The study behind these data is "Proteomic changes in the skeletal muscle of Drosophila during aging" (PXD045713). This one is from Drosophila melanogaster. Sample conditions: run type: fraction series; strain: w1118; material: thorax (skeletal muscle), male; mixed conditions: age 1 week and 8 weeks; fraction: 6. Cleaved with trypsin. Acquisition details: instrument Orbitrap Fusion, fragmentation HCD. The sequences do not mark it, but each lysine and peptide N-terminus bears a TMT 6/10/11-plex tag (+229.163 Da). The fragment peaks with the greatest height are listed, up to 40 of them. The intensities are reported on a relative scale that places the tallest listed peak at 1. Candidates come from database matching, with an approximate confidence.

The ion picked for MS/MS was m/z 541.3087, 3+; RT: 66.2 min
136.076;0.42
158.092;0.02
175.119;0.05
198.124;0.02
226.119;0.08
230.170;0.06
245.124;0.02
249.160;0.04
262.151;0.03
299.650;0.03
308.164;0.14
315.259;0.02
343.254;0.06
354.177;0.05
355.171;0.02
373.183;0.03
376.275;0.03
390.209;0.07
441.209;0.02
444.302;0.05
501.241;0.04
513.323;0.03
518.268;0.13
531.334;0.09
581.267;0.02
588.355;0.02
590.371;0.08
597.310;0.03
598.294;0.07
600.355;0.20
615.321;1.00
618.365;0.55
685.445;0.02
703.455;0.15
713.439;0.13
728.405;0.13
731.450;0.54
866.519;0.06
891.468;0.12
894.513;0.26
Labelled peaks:
y1 +R	175.119
y2 +S	262.151
y3 +Q	390.209
y4 +Q	518.268
y5 +P	615.321
y5^2	308.164
y6 +L	728.405
y7 +Y	891.468
b1 +L	343.254
b2 +T	444.302
b3 +S	531.334
b4 +S	618.365
b5 +I	731.450
b6 +Y	894.513
y1-NH3	158.092
y2-NH3	245.124
y3-NH3	373.183
y4-NH3	501.241
y5-H2O	597.310
y5-NH3	598.294
y5-NH3^2	299.650
b3-H2O	513.323
b4-H2O	600.355
b5-H2O	713.439
a1	315.259
a4	590.371
a5	703.455
a6	866.519
PQ-CO internal	198.124
PQ internal	226.119
PQQ internal	354.177
PQQS internal	441.209
immonium Y	136.076
whole tag	230.170
ID: LTSSIYLPQQSR
Est. probability: 0.99
Molecular formula: C69[13C]4H121N18[15N]O22
Monoisotopic mass: 1620.9038 Da
Precursor error: +0.3 ppm
Matched intensity: 97%
Backbone bonds with an ion: 11 of 11
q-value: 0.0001
Source protein: Rabconnectin-3B, isoform A (Rbcn-3B, Q9W543)
Location: 406-417
Order not shown by the fragments: none